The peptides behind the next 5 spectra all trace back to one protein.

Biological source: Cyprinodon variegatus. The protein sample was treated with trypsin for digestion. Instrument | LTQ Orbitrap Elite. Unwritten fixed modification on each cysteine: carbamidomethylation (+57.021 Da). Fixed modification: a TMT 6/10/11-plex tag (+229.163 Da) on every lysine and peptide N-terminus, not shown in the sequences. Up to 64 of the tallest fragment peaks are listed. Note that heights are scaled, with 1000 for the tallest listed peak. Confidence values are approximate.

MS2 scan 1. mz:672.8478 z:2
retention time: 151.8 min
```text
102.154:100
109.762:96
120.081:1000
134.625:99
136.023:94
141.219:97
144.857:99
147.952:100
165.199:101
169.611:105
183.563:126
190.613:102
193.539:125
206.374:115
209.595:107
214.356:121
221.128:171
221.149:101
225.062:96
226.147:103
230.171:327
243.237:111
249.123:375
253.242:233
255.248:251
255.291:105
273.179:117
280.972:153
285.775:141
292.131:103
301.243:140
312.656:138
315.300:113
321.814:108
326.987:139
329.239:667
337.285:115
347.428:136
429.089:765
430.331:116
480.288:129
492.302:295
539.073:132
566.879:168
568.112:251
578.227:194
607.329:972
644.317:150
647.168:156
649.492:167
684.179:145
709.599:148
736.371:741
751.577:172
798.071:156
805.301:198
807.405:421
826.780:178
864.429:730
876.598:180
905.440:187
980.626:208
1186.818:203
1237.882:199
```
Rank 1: VYN(+0.98)EAGLTFT
Probability correct: 0.98
Peak assignments: imm. F = 120.081, cleaved tag = 230.171, y2-H2O = 249.123, a1 = 301.243, b1 = 329.239, b2 = 492.302, b3 = 607.329, b4 = 736.371, b5 = 807.405, b6 = 864.429

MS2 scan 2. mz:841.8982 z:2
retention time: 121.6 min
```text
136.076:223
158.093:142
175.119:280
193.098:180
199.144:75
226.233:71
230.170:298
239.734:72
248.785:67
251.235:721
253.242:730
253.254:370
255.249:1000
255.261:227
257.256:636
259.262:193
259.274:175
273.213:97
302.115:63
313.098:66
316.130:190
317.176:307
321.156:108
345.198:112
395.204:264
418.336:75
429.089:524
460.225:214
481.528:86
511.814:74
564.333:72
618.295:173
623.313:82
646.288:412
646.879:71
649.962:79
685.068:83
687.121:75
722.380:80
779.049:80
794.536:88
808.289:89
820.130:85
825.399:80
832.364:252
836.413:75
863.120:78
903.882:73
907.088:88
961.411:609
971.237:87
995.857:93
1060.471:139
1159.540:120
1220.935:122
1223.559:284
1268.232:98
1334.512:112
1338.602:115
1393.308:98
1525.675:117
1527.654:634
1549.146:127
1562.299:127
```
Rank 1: DN(+0.98)GEWEVVEGYR
Probability correct: 0.99
Peak assignments: imm. Y = 136.076, y1-NH3 = 158.093, y1 = 175.119, cleaved tag = 230.170, y2-NH3 = 321.156, b1 = 345.198, y3 = 395.204, b2 = 460.225, a4 = 618.295, y5 = 623.313, b4 = 646.288, y6 = 722.380, b5 = 832.364, b6 = 961.411, b7 = 1060.471, b8 = 1159.540, y10 = 1223.559, y11 = 1338.602

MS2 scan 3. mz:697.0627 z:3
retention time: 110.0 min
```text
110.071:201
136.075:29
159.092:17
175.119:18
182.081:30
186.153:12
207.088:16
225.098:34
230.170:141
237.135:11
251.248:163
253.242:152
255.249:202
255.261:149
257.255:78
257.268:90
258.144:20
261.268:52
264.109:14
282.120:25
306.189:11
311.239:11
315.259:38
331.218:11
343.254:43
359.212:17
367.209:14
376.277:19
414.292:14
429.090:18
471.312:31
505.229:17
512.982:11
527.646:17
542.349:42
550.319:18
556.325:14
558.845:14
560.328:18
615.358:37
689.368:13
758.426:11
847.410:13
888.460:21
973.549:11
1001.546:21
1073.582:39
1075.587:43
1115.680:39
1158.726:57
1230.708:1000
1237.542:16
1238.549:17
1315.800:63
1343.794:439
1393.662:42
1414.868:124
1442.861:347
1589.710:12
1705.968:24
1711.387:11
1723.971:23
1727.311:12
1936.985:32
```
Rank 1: IAGASEKDIVHSGLAY
Probability correct: 0.99
Peak assignments: imm. H = 110.071, imm. Y = 136.075, y1 = 182.081, internal HS-H2O = 207.088, internal HS = 225.098, cleaved tag = 230.170, internal VH = 237.135, internal SGL = 258.144, internal HSG-H2O = 264.109, internal HSG = 282.120, a1 = 315.259, b1 = 343.254, b2 = 414.292, b3 = 471.312, b4 = 542.349, internal SEKD = 689.368, b6 = 758.426, b7 = 1115.680, b8 = 1230.708, a9 = 1315.800, b9 = 1343.794, a10 = 1414.868, b10 = 1442.861, b13-H2O = 1705.968, b13 = 1723.971

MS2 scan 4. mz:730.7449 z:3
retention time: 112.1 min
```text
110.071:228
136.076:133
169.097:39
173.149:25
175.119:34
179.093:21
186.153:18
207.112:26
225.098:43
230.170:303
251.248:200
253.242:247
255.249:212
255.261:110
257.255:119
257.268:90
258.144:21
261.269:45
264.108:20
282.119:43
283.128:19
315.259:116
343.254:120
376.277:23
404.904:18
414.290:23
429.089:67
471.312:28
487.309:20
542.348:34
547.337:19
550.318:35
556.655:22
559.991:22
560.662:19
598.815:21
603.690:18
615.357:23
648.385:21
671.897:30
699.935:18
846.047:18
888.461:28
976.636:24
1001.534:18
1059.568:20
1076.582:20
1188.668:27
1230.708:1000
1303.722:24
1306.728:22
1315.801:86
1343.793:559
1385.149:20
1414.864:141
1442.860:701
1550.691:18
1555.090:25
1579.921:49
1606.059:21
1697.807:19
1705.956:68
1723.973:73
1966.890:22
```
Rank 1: IAGASEKDIVHSGLAYT
Probability correct: 0.99
Peak assignments: imm. H = 110.071, imm. Y = 136.076, internal HS = 225.098, cleaved tag = 230.170, internal SGL = 258.144, internal HSG-H2O = 264.108, internal HSG = 282.119, y2 = 283.128, a1 = 315.259, b1 = 343.254, b2 = 414.290, b3 = 471.312, internal EK = 487.309, b4 = 542.348, b8 = 1230.708, a9 = 1315.801, b9 = 1343.793, a10 = 1414.864, b10 = 1442.860, b11 = 1579.921, b13-H2O = 1705.956, b13 = 1723.973

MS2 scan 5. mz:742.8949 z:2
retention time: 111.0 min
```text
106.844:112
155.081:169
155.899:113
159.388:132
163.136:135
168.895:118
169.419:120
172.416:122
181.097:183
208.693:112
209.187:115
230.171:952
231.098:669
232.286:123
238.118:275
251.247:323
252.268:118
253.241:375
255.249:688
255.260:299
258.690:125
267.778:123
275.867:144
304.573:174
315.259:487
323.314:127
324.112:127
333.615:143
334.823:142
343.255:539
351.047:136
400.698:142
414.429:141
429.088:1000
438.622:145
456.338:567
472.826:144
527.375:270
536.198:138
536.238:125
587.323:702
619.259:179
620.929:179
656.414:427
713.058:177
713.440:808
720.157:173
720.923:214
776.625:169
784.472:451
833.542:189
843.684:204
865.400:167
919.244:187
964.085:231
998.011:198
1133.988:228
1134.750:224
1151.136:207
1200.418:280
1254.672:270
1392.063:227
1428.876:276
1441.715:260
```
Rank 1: IIAEGANGPTTPD
Probability correct: 0.99
Peak assignments: cleaved tag = 230.171, y2 = 231.098, a1 = 315.259, b1 = 343.255, b2 = 456.338, b3 = 527.375, b4 = 656.414, b5 = 713.440, b6 = 784.472, b11 = 1254.672

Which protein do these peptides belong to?
Glutamate dehydrogenase (A0A3Q2DEG7).

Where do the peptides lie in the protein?
DNGEWEVVEGYR (109-120), IIAEGANGPTTPD (353-365), IAGASEKDIVHSGLAY (450-465), IAGASEKDIVHSGLAYT (450-466), VYNEAGLTFT (502-511).

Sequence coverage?
That is 52 of 511 residues, so 10%.